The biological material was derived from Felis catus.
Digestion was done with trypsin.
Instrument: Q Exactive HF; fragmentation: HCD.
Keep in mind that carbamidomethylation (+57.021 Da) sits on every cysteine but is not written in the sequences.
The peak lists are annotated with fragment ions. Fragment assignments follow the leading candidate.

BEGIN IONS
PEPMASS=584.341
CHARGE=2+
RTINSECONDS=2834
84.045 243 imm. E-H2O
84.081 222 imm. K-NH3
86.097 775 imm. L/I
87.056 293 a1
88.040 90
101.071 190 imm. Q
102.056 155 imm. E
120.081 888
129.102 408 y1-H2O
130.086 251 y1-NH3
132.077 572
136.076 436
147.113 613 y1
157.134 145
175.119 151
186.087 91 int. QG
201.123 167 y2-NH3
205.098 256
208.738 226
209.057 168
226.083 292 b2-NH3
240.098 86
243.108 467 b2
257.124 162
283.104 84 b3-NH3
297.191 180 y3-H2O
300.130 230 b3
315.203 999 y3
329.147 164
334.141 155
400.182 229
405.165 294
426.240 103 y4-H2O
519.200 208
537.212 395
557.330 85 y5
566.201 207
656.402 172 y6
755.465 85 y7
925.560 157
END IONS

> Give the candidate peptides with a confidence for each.
* NQGLVVLEPAK | 99%